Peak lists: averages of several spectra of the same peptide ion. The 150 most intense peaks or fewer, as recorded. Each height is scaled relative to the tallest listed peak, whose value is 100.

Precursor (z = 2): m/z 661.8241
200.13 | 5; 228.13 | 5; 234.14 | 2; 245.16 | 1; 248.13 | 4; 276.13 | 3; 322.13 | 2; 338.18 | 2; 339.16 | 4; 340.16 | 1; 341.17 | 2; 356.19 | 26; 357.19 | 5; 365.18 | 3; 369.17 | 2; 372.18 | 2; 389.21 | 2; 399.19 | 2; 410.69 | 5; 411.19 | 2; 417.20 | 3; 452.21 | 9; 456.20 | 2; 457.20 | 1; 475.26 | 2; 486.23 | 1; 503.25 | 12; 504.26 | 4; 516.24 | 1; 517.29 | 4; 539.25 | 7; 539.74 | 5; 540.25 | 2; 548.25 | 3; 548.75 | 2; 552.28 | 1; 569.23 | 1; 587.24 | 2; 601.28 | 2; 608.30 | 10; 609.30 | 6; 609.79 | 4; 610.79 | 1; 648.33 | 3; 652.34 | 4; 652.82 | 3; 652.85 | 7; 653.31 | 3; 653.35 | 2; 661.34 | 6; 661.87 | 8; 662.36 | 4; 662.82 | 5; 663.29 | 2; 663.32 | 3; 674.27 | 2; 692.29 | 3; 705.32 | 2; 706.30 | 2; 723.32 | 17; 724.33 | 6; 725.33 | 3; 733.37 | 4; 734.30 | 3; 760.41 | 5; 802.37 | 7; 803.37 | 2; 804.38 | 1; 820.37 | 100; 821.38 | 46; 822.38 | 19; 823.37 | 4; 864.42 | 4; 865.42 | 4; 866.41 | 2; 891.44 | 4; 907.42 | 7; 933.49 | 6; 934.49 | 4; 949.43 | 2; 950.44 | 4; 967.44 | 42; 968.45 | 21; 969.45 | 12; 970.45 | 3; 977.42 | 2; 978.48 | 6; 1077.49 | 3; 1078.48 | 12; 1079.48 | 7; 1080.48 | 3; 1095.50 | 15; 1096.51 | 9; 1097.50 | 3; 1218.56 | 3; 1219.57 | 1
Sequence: NLQFPN(+0.98)GVSMSK
Match confidence: 99%
Other possibilities: nothing close
Modifications: deamidation on N6
Formula: C57H91N15O19S
Theoretical neutral mass: 1321.6336 Da
Bond coverage: 8 of 11
Peak annotations: 234.14 [y(2)]; 365.18 [y(3)]; 452.21 [y(4)]; 608.30 [y(6)]; 723.32 [y(7)]; 820.37 [y(8)]; 410.69 [y(8)^2]; 967.44 [y(9)]; 1095.50 [y(10)]; 548.25 [y(10)^2]; 228.13 [b(2)]; 356.19 [b(3)]; 503.25 [b(4)]; 705.32 [y(7)-H2O]; 706.30 [y(7)-NH3]; 802.37 [y(8)-H2O]; 949.43 [y(9)-H2O]; 1077.49 [y(10)-H2O]; 1078.48 [y(10)-NH3]; 539.25 [y(10)-H2O^2]; 338.18 [b(3)-H2O]; 339.16 [b(3)-NH3]; 486.23 [b(4)-NH3]; 200.13 [a(2)]; 475.26 [a(4)]; 653.31 [p-NH3^2]; 248.13 [int QF-CO]; 276.13 [int QF]; 369.17 [int PN(+0.98)GV]; 389.21 [int LQF]; 456.20 [int PN(+0.98)GVS]; 587.24 [int PN(+0.98)GVSM]; 340.16 [b(3)-NH3 M+1]; 357.19 [b(3) M+1]; 411.19 [y(8)^2 M+1]; 457.20 [int PN(+0.98)GVS M+1]; 504.26 [b(4) M+1]; 539.74 [y(10)-H2O^2 M+1]; 540.25 [y(10)-H2O^2 M+2]; 548.75 [y(10)^2 M+1]; 609.30 [y(6) M+1]; 724.33 [y(7) M+1]; 725.33 [y(7) M+2]; 803.37 [y(8)-H2O M+1]; 804.38 [y(8)-H2O M+2]; 821.38 [y(8) M+1]; 822.38 [y(8) M+2]; 823.37 [y(8) M+3]; 968.45 [y(9) M+1]; 969.45 [y(9) M+2]; 970.45 [y(9) M+3]; 1079.48 [y(10)-NH3 M+1]; 1080.48 [y(10)-NH3 M+2]; 1096.51 [y(10) M+1]; 1097.50 [y(10) M+2]

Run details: The sample analysed here came from Zea mays. Fragmentation method: CID.